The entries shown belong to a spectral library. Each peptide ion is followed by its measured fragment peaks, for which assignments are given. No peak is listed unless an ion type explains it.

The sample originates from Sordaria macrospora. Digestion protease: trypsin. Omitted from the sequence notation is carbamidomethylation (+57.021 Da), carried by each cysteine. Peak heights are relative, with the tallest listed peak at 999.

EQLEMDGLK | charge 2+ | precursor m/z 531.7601
84.045 437 imm(E-18)
84.081 54 imm(K-17)
86.097 893 imm(L/I)
102.055 339 a1
104.053 17 imm(M)
129.102 153 y1-18
130.086 113 y1-17
147.113 310 y1
215.139 82 internal-LE-28
225.122 19 internal-LE-18
230.113 15 a2
240.098 996 b2-18
241.081 111 b2-17
243.133 260 internal-LE
258.109 229 b2
260.196 77 y2
286.139 29 internal-DGL
304.095 125 internal-MDG
317.217 668 y3
353.181 294 b3-18
354.164 28 b3-17
371.188 17 b3
417.179 18 internal-MDGL
432.244 388 y4
433.140 31 internal-EMDG
458.233 58 y8-18^2
482.221 47 b4-18
489.202 15 internal-LEMD
545.274 49 y5-18
563.285 902 y5
674.317 376 y6-18
692.328 999 y6
805.411 999 y7
916.440 77 y8-17
Certainty: 99%